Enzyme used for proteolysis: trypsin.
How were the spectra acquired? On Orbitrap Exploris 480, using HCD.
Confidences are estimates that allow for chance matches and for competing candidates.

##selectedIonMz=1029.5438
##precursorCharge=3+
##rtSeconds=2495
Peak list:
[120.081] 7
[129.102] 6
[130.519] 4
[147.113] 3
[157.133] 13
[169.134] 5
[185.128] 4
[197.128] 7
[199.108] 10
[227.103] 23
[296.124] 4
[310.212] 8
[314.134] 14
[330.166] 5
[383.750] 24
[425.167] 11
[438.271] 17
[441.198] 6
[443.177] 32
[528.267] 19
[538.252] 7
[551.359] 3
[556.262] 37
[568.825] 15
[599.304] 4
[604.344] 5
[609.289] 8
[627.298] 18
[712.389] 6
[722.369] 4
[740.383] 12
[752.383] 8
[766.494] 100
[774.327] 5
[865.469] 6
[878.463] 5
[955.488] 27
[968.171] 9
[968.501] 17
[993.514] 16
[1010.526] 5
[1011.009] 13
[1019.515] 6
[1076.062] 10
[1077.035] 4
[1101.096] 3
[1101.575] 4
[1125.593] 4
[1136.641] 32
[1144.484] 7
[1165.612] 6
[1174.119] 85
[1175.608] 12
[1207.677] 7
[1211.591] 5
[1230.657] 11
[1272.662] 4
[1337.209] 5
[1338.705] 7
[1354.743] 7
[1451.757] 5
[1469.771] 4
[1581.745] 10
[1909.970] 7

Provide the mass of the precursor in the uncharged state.
Computed: 3085.610 Da. Method: (m/z − 1.00728) × 3.

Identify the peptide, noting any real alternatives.
  ALPESELPVLQPDLDDFAPTGDPRGPLVK (high, 99%)

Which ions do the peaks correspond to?
147.113 [y1], 766.494 [y7], 383.750 [y7(2+)], 1136.641 [y11], 568.825 [y11(2+)], 1207.677 [y12], 604.344 [y12(2+)], 1354.743 [y13], 1469.771 [y14], 1909.970 [y18], 955.488 [y18(2+)], 1019.515 [y19(2+)], 1076.062 [y20(2+)], 1125.593 [y21(2+)], 1174.119 [y22(2+)], 1230.657 [y23(2+)], 1338.705 [y25(2+)], 1451.757 [y27(2+)], 968.171 [y27(3+)], 185.128 [b2], 627.298 [b6], 740.383 [b7], 129.102 [y1-18], 1011.009 [y19-17(2+)], 1165.612 [y22-17(2+)], 609.289 [b6-18], 722.369 [b7-18], 157.133 [a2], 599.304 [a6], 712.389 [a7], 169.134 [int(PV-28)], 197.128 [int(PV)], 199.108 [int(PT)], 227.103 [int(PE)], 296.124 [int(PES-18)], 310.212 [int(LPV)], 314.134 [int(PES)], 330.166 [int(SEL)], 438.271 [int(PVLQ)], 441.198 [int(PDLD)], 443.177 [int(PESE)], 556.262 [int(PESEL)], 120.081 [F immonium], 968.501 [y27(3+) iso1]